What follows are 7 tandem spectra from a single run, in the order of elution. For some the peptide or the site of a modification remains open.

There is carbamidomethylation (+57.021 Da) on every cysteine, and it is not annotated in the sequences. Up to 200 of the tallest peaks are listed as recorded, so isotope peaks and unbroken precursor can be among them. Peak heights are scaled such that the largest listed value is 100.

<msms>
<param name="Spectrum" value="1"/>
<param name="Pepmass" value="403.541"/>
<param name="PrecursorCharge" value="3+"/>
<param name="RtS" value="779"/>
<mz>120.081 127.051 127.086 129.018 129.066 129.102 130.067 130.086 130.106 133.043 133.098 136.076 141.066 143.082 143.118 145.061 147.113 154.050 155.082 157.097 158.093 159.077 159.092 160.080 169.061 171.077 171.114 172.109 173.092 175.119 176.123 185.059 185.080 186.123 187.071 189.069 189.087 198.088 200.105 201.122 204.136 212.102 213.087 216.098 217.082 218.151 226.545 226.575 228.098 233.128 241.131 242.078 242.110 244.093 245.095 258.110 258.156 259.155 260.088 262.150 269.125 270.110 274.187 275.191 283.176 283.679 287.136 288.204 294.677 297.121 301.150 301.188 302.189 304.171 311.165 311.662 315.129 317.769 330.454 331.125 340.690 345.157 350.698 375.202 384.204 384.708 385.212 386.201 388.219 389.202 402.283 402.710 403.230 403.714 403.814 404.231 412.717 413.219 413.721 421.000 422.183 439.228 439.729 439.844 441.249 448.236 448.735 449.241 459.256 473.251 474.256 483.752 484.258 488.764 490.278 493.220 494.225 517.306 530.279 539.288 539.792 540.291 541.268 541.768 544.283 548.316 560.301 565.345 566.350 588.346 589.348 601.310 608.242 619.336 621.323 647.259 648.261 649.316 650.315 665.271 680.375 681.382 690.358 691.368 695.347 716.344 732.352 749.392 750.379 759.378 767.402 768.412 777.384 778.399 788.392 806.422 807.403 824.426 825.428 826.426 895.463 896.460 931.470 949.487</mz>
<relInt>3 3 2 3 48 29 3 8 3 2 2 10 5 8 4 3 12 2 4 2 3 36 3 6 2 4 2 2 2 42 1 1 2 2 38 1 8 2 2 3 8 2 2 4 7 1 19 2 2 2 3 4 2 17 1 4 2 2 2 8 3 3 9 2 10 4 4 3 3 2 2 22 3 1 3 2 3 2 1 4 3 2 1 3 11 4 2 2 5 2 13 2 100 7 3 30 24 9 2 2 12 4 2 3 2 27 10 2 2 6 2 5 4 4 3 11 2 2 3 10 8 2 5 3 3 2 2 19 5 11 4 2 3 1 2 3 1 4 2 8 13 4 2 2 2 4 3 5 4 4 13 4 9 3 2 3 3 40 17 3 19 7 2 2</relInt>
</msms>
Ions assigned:
ion	m/z
y1	147.113
y2	204.136
y3	301.188
y4	388.219
y5	459.256
y6	560.301
y9(2+)	488.764
y10(2+)	539.288
b3	389.202
b5	649.316
y1-H2O	129.102
y1-NH3	130.086
y2-H2O	186.123
y3-H2O	283.176
y5-H2O	441.249
y10-H2O(2+)	530.279
b6-H2O	732.352
a5	621.323
imm. Y	136.076
y1-H2O+i	130.106
y3+i	302.189
y10(2+)+i	539.792
y10(2+)+2i	540.291
b5+i	650.315
Rank 1: MTRPYTASPGK [strong]
Elemental formula: C52H85N15O16S
Backbone bonds with an ion: 9 of 10
Likely also present: KSWAAGDACSR, charge 3, m/z 403.52; its peaks: y1 175.119, y2 262.150, y3 422.183, b4 473.251, y4 493.220, b6 601.310, y5 608.242, y6 665.271

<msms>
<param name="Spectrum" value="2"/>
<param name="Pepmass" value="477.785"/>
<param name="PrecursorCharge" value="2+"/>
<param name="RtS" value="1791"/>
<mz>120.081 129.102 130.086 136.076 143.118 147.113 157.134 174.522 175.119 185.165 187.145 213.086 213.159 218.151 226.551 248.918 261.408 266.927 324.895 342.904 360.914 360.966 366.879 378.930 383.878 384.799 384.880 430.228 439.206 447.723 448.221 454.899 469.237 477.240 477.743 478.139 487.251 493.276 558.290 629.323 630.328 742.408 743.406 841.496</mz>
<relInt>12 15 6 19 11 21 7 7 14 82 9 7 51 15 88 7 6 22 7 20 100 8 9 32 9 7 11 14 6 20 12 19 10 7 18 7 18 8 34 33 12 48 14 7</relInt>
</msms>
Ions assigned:
ion	m/z
y1	147.113
y2	218.151
y4	430.228
y5	487.251
y6	558.290
y7	629.323
y8	742.408
b2	213.159
y1-H2O	129.102
y1-NH3	130.086
y5-H2O	469.237
a2	185.165
int(PD)	213.086
y7+i	630.328
y8+i	743.406
Rank 1: IVLAAGPDAK [very strong]
Elemental formula: C43H75N11O13
Backbone bonds with an ion: 7 of 9

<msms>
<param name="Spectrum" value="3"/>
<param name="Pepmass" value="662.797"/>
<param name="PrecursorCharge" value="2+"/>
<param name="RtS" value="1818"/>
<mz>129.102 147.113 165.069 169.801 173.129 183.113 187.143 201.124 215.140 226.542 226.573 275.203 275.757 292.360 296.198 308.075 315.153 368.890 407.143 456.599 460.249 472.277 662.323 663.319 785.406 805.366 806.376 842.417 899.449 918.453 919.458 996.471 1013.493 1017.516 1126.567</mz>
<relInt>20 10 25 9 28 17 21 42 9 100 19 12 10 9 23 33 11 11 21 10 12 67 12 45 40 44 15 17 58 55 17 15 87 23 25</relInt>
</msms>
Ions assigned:
ion	m/z
y4	460.249
y7	805.366
y8	918.453
y9	1017.516
b2	308.075
b3	407.143
y7+i	806.376
y8+i	919.458
Rank 1: M[Oxidation]CVITEDGVER [strong]
Elemental formula: C52H89N15O21S2
Backbone bonds with an ion: 4 of 10

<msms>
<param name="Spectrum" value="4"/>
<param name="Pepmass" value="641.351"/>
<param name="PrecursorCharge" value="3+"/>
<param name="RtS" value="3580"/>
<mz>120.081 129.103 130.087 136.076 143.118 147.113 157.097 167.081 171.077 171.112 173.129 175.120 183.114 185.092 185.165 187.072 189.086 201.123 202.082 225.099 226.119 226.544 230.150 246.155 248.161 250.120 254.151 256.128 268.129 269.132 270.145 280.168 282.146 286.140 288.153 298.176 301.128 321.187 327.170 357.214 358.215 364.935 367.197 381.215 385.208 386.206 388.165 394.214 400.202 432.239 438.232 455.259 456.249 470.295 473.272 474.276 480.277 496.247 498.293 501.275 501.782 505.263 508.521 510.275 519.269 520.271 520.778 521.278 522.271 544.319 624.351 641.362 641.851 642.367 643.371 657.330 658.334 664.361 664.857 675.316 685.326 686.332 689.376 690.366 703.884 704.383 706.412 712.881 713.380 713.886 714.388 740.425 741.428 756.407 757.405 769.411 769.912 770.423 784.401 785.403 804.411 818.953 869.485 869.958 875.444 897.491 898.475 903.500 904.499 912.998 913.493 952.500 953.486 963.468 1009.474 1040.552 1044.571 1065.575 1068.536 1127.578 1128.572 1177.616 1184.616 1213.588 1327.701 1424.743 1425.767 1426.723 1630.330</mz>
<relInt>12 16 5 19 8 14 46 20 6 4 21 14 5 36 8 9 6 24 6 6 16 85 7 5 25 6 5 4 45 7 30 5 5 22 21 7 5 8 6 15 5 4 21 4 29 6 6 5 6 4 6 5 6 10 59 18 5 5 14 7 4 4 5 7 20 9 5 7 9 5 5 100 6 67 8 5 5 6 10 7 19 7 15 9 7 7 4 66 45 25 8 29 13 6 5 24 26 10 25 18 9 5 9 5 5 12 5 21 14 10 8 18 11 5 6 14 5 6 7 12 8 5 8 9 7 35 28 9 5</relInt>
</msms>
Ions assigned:
ion	m/z
y1	147.113
y2	248.161
y4	473.272
y5	544.319
y6(2+)	321.187
y7	740.425
y8	903.500
y9	1040.552
y10	1127.578
y12	1327.701
y12(2+)	664.361
y13	1424.743
y13(2+)	712.881
y14(2+)	769.411
y15(2+)	818.953
y16(2+)	869.485
y17(2+)	912.998
b2	185.092
b3	286.140
b4	385.208
b5	498.293
b10(2+)	510.275
y1-H2O	129.103
y1-NH3	130.087
y2-H2O	230.150
y4-H2O	455.259
y4-NH3	456.249
y13-H2O(2+)	703.884
b2-H2O	167.081
b3-H2O	268.129
b4-H2O	367.197
b5-H2O	480.277
b10-H2O(2+)	501.275
a2	157.097
a4	357.214
a5	470.295
int(ST-H2O)	171.077
int(TV-CO)	173.129
int(TV-H2O)	183.114
int(ST)	189.086
int(TV)	201.123
int(SH)	225.099
int(PQ)	226.119
int(STV-H2O)	270.145
int(LPS-H2O)	280.168
int(STV)	288.153
int(LPS)	298.176
int(HY)	301.128
int(HYV)	400.202
int(PSLSH)	522.271
int(PSLSHY)	685.326
imm. Y	136.076
b3-H2O+i	269.132
a4+i	358.215
y4+i	474.276
int(PSLSHY)+i	686.332
y13-H2O(2+)+i	704.383
y13(2+)+i	713.380
y13(2+)+2i	713.886
y13(2+)+3i	714.388
y7+i	741.428
y14(2+)+i	769.912
y8+i	904.499
y17(2+)+i	913.493
y10+i	1128.572
Rank 1: PSTVLPSLSHYVPAPQTK [very strong]
Elemental formula: C88H140N22O26
Backbone bonds with an ion: 15 of 17

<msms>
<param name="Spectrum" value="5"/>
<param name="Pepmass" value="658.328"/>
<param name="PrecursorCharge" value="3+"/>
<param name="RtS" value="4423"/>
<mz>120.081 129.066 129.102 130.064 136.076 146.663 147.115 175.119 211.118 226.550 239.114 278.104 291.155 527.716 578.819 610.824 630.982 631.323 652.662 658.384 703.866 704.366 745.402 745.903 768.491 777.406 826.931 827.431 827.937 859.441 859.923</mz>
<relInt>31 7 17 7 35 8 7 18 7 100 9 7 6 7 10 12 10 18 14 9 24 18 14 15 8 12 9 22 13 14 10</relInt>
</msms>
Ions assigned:
ion	m/z
y1	175.119
y6	777.406
y11(2+)	610.824
y12(2+)	703.866
b2-H2O	239.114
prec-NH3(3+)	652.662
imm. F	120.081
imm. Y	136.076
y12(2+)+i	704.366
Rank 1: QQYFWTAASLADIM[Oxidation]RR [strong]
Elemental formula: C88H133N25O25S
Backbone bonds with an ion: 4 of 15

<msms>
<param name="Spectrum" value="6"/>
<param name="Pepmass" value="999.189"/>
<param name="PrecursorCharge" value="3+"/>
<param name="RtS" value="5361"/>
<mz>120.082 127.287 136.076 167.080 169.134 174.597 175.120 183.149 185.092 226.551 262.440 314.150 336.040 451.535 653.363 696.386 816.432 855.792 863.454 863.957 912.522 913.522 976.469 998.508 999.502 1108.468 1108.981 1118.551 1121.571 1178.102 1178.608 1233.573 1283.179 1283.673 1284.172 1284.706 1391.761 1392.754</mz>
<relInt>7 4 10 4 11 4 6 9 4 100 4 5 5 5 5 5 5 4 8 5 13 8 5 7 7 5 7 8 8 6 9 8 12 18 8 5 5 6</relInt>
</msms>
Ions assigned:
ion	m/z
y1	175.120
y5	653.363
y12	1391.761
y12(2+)	696.386
y21(2+)	1121.571
y22(2+)	1178.102
y24(2+)	1283.179
y7-H2O	863.454
b3-H2O	314.150
imm. F	120.082
imm. Y	136.076
y22(2+)+i	1178.608
y24(2+)+i	1283.673
y24(2+)+2i	1284.172
y12+i	1392.754
Rank 1: FSPVPIINAGDGIGEHPTQALLDTYTIR [weak]

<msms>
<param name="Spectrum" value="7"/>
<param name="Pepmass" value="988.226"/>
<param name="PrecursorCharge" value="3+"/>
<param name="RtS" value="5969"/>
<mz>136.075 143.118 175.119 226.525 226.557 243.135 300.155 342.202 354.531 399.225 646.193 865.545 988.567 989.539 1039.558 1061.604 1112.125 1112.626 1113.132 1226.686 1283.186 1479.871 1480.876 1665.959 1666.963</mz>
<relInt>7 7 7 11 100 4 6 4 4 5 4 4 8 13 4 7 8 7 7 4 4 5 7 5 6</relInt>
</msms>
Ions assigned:
ion	m/z
y1	175.119
y13	1479.871
y15	1665.959
y20(2+)	1061.604
y21(2+)	1112.125
b3	300.155
b4	399.225
a2	143.118
int(IEV)	342.202
y21(2+)+i	1112.626
y21(2+)+2i	1113.132
y13+i	1480.876
y15+i	1666.963
Rank 1: GIEVLEVTGSNVVSVAEHVVMSILLLVR [strong]
Elemental formula: C132H228N34O40S
Backbone bonds with an ion: 7 of 27

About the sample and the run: Species of origin: Fomitopsis pinicola. Digestion of the proteins employed trypsin. Data were collected on Orbitrap Exploris 480.